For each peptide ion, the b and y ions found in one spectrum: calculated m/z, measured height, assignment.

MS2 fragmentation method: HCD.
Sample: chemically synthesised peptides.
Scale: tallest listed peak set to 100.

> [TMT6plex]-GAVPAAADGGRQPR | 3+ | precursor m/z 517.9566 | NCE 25
(175.119,1) y1
(272.172,2) y2
(335.691,100) y6++
(358.229,1) b2
(393.204,19) y7++
(400.230,1) y3
(457.297,7) b3
(464.241,1) y9++
(548.286,2) y11++
(576.820,2) b11++
(625.387,4) b5
(640.849,3) b12++
(689.375,1) b13++
(696.424,5) b6
(767.461,7) b7
(882.488,41) b8

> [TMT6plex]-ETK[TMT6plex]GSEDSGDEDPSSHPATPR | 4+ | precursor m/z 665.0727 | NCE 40
(175.119,5) y1
(271.158,4) y5++
(272.172,8) y2
(339.688,7) y6++
(359.213,5) b1
(373.219,4) y3
(383.204,2) y7++
(409.263,4) b3++
(426.720,3) y8++
(437.774,2) b4++
(444.257,7) y4
(460.260,2) b2
(475.246,13) y9++
(481.290,5) b5++
(541.309,100) y5
(545.811,9) b6++
(603.324,40) b7++
(646.840,7) b8++
(675.351,10) b9++
(678.368,10) y6
(732.865,44) b10++
(765.400,10) y7
(797.386,12) b11++
(817.518,1) b3
(852.432,11) y8
(854.899,75) b12++
(903.426,2) b13++
(946.942,2) b14++
(949.485,12) y9
(1064.512,1) y10
(1205.641,2) b7
(1308.582,2) y12
(1464.722,2) b10

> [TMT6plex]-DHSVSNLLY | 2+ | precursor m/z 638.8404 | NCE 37
(182.081,8) y1
(295.165,7) y2
(334.682,35) b4++
(345.197,9) b1
(378.198,41) b5++
(435.219,100) b6++
(482.256,27) b2
(491.761,44) b7++
(569.288,41) b3
(668.357,29) b4
(755.389,15) b5
(869.431,59) b6
(982.516,10) b7

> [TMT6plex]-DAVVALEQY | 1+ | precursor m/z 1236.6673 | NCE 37
(182.081,1) y1
(345.197,26) b1
(416.234,67) b2
(515.303,100) b3
(614.371,72) b4
(685.408,61) b5
(798.492,14) b6
(927.535,8) b7
(1055.593,1) b8